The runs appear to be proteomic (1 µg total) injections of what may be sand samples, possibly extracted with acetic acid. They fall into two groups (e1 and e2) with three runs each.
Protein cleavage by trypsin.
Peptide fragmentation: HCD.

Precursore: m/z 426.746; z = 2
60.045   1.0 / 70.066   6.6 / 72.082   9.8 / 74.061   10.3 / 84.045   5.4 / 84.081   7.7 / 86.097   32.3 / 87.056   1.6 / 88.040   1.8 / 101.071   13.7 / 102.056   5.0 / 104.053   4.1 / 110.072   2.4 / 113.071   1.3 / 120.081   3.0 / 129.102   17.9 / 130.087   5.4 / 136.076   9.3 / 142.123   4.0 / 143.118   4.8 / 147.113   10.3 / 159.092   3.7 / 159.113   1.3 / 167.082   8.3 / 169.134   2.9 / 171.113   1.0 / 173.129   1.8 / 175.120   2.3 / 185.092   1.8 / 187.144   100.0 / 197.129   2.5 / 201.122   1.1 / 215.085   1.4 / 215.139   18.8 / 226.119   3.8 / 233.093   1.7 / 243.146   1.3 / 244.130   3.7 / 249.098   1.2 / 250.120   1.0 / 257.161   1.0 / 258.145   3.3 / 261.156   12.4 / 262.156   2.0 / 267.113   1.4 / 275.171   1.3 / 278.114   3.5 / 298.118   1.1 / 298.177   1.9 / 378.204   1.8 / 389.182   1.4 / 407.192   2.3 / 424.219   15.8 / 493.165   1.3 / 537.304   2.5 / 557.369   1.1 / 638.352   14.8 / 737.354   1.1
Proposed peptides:
1. TITIYNK (0.99)
Mods: none | Formula: C39H65N9O12 | Matched intensity: 72% | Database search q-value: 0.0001 | Precursor neutral mass: 851.477 Da | Order taken from the database: T1-I2
Marked peaks: y(1) (147.113), y(2) (261.156), y(3) (424.219), y(4) (537.304), y(5) (638.352), b(2) (215.139), y(1)-H2O (129.102), y(1)-NH3 (130.087), y(2)-H2O (243.146), y(2)-NH3 (244.130), y(3)-NH3 (407.192), b(2)-H2O (197.129), b(3)-H2O (298.177), a(1) (74.061), a(2) (187.144), int YN-CO (250.120), int YN (278.114), int TIY (378.204), immonium K-NH3 (84.081), immonium L/I (86.097), immonium N (87.056), immonium Y (136.076)